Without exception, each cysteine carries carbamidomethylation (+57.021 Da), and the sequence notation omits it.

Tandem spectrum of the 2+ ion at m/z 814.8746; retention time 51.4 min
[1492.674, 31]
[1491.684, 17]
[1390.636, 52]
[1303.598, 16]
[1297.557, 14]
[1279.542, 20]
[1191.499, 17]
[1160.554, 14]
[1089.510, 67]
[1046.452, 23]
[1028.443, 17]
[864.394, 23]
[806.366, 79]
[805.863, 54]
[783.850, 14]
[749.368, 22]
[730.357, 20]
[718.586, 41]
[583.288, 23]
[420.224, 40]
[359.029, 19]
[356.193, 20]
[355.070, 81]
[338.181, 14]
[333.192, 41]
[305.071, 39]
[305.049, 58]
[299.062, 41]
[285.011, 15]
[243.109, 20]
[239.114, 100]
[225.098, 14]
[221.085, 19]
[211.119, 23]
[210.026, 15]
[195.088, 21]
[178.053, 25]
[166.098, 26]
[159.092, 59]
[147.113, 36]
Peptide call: HTSTEQNTFYSWK (very strong, 99%)
Mods: none; Molecular formula: C73H101N19O24; Calculated mass: 1627.7267 Da; Mass error: +4.9 ppm; Intensity explained: 49%; Residues the ladder does not order: T4-T8
Marked peaks: 147.113 is y1, 159.092 is imm W, 211.119 is a2, 239.114 is b2, 243.109 is QN internal, 333.192 is y2, 420.224 is y3, 583.288 is y4, 730.357 is y5, 805.863 is p-H2O++, 806.366 is p-NH3++, 1028.443 is b9-H2O, 1046.452 is b9, 1191.499 is b10-H2O, 1303.598 is y10, 1390.636 is y11, 1491.684 is y12

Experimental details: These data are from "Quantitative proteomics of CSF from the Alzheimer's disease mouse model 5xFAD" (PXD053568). This one is from Mus musculus. Experimental condition: material: cerebrospinal fluid. Enzymatic digestion was performed using trypsin. Which instrument and fragmentation? Q Exactive HF and HCD.